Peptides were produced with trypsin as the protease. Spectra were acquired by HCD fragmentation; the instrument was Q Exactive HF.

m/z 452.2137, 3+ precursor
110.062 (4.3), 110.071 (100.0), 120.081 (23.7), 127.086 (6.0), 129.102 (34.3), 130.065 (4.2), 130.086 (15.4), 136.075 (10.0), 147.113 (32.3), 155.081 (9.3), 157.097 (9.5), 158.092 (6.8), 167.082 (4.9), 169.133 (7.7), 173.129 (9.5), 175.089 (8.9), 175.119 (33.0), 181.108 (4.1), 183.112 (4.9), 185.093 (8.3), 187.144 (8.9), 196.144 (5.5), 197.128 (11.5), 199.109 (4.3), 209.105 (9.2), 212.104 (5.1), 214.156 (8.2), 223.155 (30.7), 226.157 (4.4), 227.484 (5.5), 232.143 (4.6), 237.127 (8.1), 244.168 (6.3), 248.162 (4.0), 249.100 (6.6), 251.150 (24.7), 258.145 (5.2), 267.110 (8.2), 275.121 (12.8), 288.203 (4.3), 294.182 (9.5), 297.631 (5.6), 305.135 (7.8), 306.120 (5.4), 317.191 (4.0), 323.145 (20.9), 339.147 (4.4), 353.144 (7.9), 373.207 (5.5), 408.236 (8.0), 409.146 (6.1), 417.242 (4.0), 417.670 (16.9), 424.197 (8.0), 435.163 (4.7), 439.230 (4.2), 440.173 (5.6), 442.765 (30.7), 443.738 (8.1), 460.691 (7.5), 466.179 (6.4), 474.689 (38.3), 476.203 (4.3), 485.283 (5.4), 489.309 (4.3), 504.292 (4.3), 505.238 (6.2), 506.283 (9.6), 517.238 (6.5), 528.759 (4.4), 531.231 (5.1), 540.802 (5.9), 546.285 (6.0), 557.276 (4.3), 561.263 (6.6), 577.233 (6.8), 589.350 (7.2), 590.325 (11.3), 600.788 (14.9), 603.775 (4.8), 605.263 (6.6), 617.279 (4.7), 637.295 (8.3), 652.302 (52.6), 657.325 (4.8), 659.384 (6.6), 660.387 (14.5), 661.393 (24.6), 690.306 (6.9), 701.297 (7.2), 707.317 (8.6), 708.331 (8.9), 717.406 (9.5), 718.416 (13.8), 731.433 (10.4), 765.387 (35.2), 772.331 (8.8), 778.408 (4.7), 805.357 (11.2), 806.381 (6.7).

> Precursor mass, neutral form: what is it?
From (m/z − 1.00728) × 3 we get 1353.619 Da.

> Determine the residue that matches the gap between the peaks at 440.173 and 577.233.
A residue mass of 137.059, that of histidine (H), matches the observed gap of 137.060.

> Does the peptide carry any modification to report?
Yes. On the peptide: carbamidomethylation on C3.

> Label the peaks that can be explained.
immonium H: 110.071
b8 2+: 474.689
y1-H2O: 129.102
y1: 147.113
immonium F: 120.081
b7 2+: 417.670
y1-NH3: 130.086
y10-NH3 2+: 600.788
y2: 294.182
b2: 209.105
b6 2+: 353.144
b5: 577.233
b8-NH3 2+: 466.179
b4: 440.173
b9 2+: 531.231
y6: 778.408
y4-NH3: 504.292
a2: 181.108

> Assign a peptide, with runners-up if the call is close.
1. HAC(cam)AHQENIFK - 0.99

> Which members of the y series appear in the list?
y1, y2 and y6.

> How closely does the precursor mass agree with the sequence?
theoretical_mz=452.2155; error=-4.1 ppm.